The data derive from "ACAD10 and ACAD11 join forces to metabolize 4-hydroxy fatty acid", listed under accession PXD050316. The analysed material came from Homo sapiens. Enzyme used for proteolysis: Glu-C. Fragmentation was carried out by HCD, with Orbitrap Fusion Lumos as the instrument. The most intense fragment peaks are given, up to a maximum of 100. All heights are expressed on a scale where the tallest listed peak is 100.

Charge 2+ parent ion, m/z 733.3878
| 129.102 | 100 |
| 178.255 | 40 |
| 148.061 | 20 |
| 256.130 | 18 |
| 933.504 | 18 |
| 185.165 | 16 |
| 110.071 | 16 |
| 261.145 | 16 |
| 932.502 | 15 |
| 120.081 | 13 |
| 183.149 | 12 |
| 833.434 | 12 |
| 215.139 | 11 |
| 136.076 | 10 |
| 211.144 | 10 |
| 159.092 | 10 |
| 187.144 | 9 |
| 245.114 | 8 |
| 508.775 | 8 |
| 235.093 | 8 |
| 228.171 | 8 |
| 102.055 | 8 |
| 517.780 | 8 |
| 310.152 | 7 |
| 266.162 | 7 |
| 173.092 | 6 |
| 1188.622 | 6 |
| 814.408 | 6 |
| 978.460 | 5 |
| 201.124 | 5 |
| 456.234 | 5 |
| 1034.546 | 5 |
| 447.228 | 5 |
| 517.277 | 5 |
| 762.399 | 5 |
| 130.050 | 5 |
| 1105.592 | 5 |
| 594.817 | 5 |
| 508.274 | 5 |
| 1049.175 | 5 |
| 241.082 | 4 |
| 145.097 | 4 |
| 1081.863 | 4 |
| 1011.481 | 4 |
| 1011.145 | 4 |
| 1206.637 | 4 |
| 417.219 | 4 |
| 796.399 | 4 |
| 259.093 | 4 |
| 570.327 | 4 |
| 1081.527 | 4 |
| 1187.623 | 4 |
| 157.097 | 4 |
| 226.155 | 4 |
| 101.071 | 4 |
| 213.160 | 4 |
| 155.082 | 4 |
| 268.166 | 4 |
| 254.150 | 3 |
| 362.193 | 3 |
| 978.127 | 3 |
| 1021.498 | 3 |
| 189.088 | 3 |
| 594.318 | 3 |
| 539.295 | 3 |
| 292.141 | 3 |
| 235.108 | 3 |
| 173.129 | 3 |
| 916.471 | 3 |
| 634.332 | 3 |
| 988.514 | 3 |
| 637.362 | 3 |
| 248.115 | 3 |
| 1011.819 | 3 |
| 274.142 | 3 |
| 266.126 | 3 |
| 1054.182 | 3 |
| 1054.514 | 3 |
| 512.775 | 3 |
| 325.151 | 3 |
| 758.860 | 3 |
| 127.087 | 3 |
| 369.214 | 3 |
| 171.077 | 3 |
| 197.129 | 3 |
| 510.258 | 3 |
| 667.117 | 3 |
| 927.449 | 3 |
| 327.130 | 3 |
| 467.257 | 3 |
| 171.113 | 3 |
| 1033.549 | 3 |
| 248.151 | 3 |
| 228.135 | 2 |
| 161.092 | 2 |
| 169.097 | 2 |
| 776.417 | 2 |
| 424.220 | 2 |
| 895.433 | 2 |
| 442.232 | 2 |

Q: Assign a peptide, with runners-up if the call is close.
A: VGWKYQAVTATLE
Match probability: 0.99
Not ruled out: -

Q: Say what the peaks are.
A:
148.061 y_1
261.145 y_2
362.193 y_3
157.097 b_2
634.332 b_5
762.399 b_6
833.434 b_7
417.219 b_7^2
932.502 b_8
1033.549 b_9
517.277 b_9^2
130.050 y_1-H2O
1105.592 y_10-H2O
508.274 b_9-H2O^2
1187.623 b_11-H2O
594.318 b_11-H2O^2
129.102 a_2
256.130 int TAT-H2O
274.142 int TAT
101.071 immonium Q
102.055 immonium E
136.076 immonium Y
159.092 immonium W
933.504 b_8 13C